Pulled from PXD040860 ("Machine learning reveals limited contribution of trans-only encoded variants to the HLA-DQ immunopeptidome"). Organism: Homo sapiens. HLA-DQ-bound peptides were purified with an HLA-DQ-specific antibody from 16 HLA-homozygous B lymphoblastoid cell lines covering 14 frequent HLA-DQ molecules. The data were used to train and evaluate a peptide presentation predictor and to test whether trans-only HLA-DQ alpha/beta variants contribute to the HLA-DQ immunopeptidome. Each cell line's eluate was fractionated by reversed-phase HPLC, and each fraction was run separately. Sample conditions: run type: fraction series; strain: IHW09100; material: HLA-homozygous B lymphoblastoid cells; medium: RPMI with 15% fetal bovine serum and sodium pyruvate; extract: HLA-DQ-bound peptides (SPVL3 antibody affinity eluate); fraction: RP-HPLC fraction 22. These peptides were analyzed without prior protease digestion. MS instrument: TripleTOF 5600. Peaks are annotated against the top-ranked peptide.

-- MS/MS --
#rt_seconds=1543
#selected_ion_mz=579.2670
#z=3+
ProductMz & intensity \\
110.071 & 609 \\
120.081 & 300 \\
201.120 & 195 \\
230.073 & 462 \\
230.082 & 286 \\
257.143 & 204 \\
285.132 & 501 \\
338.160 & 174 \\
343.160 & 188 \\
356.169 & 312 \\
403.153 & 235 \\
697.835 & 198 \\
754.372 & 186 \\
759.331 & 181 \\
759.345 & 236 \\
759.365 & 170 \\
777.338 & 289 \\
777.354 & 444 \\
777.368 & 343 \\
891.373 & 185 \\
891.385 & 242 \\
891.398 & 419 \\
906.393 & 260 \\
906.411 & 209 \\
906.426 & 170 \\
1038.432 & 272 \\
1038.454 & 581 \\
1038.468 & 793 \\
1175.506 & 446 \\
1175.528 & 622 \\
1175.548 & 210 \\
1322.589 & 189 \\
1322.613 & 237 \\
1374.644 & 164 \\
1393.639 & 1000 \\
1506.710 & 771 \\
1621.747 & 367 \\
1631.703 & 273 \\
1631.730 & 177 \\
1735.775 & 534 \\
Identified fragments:
| m/z | ion |
|---|---|
| 777.35 | y7+ |
| 891.40 | y8+ +N |
| 1038.47 | y9+ +F |
| 1175.53 | y10+ +H |
| 1322.59 | y11+ +F |
| 1393.64 | y12+ +A |
| 1506.71 | y13+ +I |
| 1621.75 | y14+ +D |
| 230.07 | b2+ +ND |
| 343.16 | b3+ +I |
| 230.08 | y3-H2O+ |
| 759.35 | y7-H2O+ |
| 1735.78 | prec+ |
| 257.14 | internal FH-CO |
| 285.13 | internal FH |
| 356.17 | internal AFH |
| 110.07 | immonium H |
| 120.08 | immonium F |
Putative peptide: NDIAFHFNPRFEDGG
Conf.: 99%
Mods: none; Elemental formula: C78H106N22O24; Monoisotopic mass: 1734.7750 Da; Error: +2.4 ppm; Explained intensity: 60%; Neutral mass: 1734.779 Da; Order not fixed by the main ion series: P9-G15